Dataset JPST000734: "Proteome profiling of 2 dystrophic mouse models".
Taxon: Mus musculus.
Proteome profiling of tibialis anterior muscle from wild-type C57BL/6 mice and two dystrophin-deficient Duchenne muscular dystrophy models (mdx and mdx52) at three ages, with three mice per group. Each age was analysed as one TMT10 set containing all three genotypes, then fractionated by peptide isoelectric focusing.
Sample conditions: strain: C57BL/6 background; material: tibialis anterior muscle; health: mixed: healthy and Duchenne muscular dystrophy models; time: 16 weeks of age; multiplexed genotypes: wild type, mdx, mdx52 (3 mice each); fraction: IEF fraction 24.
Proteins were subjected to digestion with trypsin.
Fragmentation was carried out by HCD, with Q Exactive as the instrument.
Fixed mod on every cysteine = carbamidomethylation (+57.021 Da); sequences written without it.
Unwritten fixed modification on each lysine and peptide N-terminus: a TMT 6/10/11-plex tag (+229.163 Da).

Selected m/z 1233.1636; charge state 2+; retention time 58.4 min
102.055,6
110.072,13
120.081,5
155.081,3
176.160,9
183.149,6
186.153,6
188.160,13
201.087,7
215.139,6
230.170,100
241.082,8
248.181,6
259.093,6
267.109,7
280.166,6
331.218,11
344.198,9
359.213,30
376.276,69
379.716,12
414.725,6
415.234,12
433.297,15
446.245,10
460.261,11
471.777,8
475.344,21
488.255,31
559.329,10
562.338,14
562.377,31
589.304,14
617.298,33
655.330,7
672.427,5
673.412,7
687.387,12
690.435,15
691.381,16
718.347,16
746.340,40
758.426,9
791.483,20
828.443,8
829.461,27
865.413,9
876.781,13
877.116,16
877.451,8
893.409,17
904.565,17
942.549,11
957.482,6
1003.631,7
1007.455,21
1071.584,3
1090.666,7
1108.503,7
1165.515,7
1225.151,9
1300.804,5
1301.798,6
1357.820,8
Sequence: EEEEFNTGPLSVLTQSVK, probability 99%
PTMs: only the fixed ones; Elemental formula: C103[13C]8H179N23[15N]2O37; Monoisotopic mass: 2464.3103 Da; Error: +1.0 ppm; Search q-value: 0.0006; Protein's organism: Mus musculus; Precursor neutral mass: 2464.313 Da
What each peak is:
mz,ion
376.276,y1
475.344,y2
562.377,y3
690.435,y4
791.483,y5
904.565,y6
1003.631,y7
1090.666,y8
1300.804,y10
1357.820,y11
359.213,b1
488.255,b2
617.298,b3
746.340,b4
893.409,b5
1007.455,b6
1108.503,b7
1165.515,b8
672.427,y4-H2O
673.412,y4-NH3
331.218,a1
460.261,a2
589.304,a3
718.347,a4
865.413,a5
155.081,int(GP)
215.139,int(LT)
241.082,int(EE-H2O)
259.093,int(EE)
102.055,Imm-E
120.081,Imm-F
230.170,intact tag
1301.798,y10 13C